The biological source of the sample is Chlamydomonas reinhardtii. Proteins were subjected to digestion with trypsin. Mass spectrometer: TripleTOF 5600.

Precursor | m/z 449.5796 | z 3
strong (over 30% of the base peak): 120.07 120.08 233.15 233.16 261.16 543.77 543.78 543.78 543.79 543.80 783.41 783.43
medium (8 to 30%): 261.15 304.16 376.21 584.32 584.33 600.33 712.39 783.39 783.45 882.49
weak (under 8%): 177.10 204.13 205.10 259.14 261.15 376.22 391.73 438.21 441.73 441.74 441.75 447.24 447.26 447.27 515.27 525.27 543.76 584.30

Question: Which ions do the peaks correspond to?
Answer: 376.22 is y4; 447.26 is y5; 584.32 is y6; 783.41 is y8; 882.49 is y9; 441.74 is y9^2; 515.27 is y10^2; 543.78 is y11^2; 600.33 is y12^2; 261.16 is b2; 447.24 is b4-H2O; 441.73 is b8-H2O^2; 233.16 is a2; 304.16 is int GFV

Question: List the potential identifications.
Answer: {"FLGFVAQHAATGK": 0.99}

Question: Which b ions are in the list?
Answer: b2.

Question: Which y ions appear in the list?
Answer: y4, y5, y6, y8, y9, y10, y11 and y12.

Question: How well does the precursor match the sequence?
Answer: The m/z should be 449.5787 in theory, so the error is +2.0 ppm.

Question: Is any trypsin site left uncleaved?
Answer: No, none.